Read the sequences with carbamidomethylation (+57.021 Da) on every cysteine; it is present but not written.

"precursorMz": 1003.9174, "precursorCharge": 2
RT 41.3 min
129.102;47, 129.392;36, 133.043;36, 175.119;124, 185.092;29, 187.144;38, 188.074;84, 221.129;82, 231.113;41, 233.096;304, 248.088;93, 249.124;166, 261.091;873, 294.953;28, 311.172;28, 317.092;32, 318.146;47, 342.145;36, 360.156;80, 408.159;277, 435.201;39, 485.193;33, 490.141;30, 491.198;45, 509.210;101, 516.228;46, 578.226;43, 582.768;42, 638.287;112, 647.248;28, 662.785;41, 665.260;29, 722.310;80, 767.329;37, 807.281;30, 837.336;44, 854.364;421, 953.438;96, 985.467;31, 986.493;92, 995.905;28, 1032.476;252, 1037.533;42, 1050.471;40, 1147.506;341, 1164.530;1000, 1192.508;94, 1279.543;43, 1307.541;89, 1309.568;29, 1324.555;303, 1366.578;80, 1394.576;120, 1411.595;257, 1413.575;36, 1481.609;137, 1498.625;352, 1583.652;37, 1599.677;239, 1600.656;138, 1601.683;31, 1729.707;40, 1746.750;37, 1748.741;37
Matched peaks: 248.088 is y2 +DN | 638.287 is y5 +RSF | 767.329 is y6 +E | 854.364 is y7 +S | 953.438 is y8 +V | 1164.530 is y10 +PN | 582.768 is y10(2+) | 1324.555 is y11 +C | 662.785 is y11(2+) | 1411.595 is y12 +S | 1498.625 is y13 +S | 1599.677 is y14 +T | 1746.750 is y15 +F | 261.091 is b2 +ME | 408.159 is b3 +F | 509.210 is b4 +T | 837.336 is y7-NH3 | 1147.506 is y10-NH3 | 1307.541 is y11-NH3 | 1394.576 is y12-NH3 | 1481.609 is y13-NH3 | 1729.707 is y15-NH3 | 491.198 is b4-H2O | 578.226 is b5-H2O | 665.260 is b6-H2O | 233.096 is a2 | 221.129 is FT-CO internal | 231.113 is FT-H2O internal | 249.124 is FT internal | 311.172 is PNV internal | 133.043 is imm C(cam)
Best match: MEFTSSCPNVSERSFDN
Estimated probability: 0.99
Also possible: none
PTMs: only the fixed ones | Elemental formula: C82H123N23O32S2 | Calculated monoisotopic mass: 2005.8146 Da | Mass error: +2.8 ppm | Share of listed intensity explained: 76% | Bond coverage: 11 of 16 | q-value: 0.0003 | Source protein: Beta-crystallin A3 (CRYBA1, P05813) | Protein's organism: Homo sapiens | Peptide ends: one end was not made by the enzyme | Stretches of unproven order: M1-E2, P8-N9, R13-F15, D16-N17

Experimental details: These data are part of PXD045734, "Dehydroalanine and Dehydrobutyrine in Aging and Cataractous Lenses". The biological source of the sample is Homo sapiens. Experimental condition: material: lens fiber cells; extract: urea-insoluble fraction; lens region: inner nucleus. Protease: trypsin. The instrument in this experiment was Q Exactive; ions were fragmented by HCD.